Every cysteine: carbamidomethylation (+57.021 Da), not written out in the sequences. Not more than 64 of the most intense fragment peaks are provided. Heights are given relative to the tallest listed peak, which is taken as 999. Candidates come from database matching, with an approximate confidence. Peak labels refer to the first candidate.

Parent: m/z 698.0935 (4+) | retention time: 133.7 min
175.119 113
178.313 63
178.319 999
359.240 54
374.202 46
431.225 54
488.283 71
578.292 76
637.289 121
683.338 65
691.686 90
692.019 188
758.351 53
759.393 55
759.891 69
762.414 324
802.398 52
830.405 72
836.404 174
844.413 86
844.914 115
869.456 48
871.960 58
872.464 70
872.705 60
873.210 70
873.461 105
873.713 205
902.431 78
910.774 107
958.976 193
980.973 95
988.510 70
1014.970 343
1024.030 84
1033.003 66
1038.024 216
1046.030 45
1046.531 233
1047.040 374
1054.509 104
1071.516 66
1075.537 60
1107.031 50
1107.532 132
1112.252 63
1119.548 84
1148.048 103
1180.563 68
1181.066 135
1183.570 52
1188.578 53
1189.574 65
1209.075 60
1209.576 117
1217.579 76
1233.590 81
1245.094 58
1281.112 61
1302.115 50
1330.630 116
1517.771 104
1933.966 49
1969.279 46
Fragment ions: 844.413 = y14^2 | 1188.578 = y20^2 | 683.338 = z6 | 830.405 = z7 | 637.289 = z11^2 | 758.351 = z13^2 | 836.404 = z14^2 | 1014.970 = z17^2 | 1071.516 = z18^2 | 1107.031 = z19^2 | 1180.563 = z20^2 | 1209.075 = z21^2 | 374.202 = c4 | 431.225 = c5 | 578.292 = c6 | 762.414 = c8 | 988.510 = c10 | 1119.548 = c11 | 1517.771 = c14 | 759.393 = c14^2 | 980.973 = c18^2 | 1054.509 = c19^2 | 1233.590 = c22^2 | 1302.115 = c23^2 | 1330.630 = c24^2 | 759.891 = c14^2 M+1 | 844.914 = y14^2 M+1 | 1181.066 = z20^2 M+1 | 1209.576 = z21^2 M+1
Peptide candidates:
#1 LGDAGFALEPMRIEDVDNFWATHGK | good
Modified residues: none
Chemical formula: C125H185N33O38S
Matched intensity: 40%
Backbone bonds with an ion: 14 of 24
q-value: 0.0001
Observed mass: 2788.345 Da
Stretches of unproven order: L1-A4, E9-P10, I13-E14, D15-N18, W20-T22

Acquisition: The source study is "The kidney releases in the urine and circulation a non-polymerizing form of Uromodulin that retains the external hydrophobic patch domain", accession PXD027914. Experimental condition: organism: Homo sapiens; method: Orbitrap Fusion Lumos, trypsin digest, EThcD. Peptides were generated by digestion with trypsin. Fragmented by EThcD.